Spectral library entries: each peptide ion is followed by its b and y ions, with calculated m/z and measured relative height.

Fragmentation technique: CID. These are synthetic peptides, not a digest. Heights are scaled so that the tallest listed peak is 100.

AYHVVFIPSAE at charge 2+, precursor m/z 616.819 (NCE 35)
219.098 2 y2
306.130 1 y3
403.182 70 y4
471.235 2 b4
516.266 10 y5
543.293 16 b10++
570.303 6 b5
581.301 1 y10++
663.335 4 y6
717.372 12 b6
830.456 100 b7
927.509 2 b8
1014.541 4 b9
1085.578 6 b10

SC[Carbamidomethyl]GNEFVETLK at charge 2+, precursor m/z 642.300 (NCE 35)
248.070 18 b2
260.197 4 y2
305.091 3 b3
361.245 16 y3
368.716 1 y6++
419.134 6 b4
490.287 41 y4
518.769 2 y9++
548.177 16 b5
589.356 29 y5
598.784 14 y10++
695.245 5 b6
736.424 45 y6
794.314 13 b7
865.467 18 y7
923.356 7 b8
979.509 13 y8
1024.404 5 b9
1036.531 100 y9
1137.488 5 b10

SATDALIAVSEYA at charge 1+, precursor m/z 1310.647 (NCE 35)
559.272 4 b6
672.356 2 b7
743.393 11 b8
842.462 54 b9
929.494 6 b10
1051.531 3 y10
1058.536 16 b11
1152.578 2 y11
1221.600 100 b12

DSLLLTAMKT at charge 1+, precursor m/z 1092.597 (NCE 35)
316.150 3 b3
379.201 7 y3
429.234 15 b4
450.238 20 y4
542.318 17 b5
551.286 36 y5
643.366 20 b6
664.370 22 y6
714.403 100 b7
777.454 14 y7
845.444 68 b8
890.538 8 y8
973.539 25 b9
977.570 56 y9

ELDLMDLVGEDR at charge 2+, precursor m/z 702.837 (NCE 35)
243.134 2 b2
290.146 13 y2
358.161 5 b3
419.188 10 y3
471.245 5 b4
476.210 100 y4
575.278 29 y5
581.774 4 y10++
602.285 15 b5
688.362 16 y6
717.312 3 b6
803.389 49 y7
830.396 11 b7
929.465 34 b8
934.430 36 y8
986.486 7 b9
1047.514 9 y9
1115.529 7 b10
1162.541 15 y10
1230.556 1 b11

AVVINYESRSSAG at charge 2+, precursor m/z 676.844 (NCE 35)
234.108 2 y3
270.181 8 b3
321.140 6 y4
383.265 6 b4
477.242 7 y5
485.715 1 y9++
497.308 5 b5
516.777 36 b9++
542.257 7 y10++
560.293 24 b10++
564.274 13 y6
591.791 9 y11++
603.809 79 b11++
639.328 100 b12++
641.325 3 y12++
660.372 10 b6
693.316 14 y7
789.414 5 b7
856.380 12 y8
876.446 4 b8
970.422 23 y9
1032.547 27 b9
1083.506 9 y10
1119.579 12 b10
1182.575 4 y11
1206.611 14 b11

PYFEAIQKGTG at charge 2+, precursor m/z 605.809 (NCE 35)
234.108 5 y3
245.635 2 y5++
261.123 28 b2
362.203 23 y4
408.192 21 b3
475.751 5 y9++
489.258 14 b8++
490.262 40 y5
517.769 28 b9++
537.234 33 b4
557.282 25 y10++
568.293 100 b10++
608.271 2 b5
674.383 35 y7
721.356 42 b6
803.426 28 y8
849.414 23 b7
950.494 75 y9
977.509 16 b8
1034.531 14 b9
1113.557 5 y10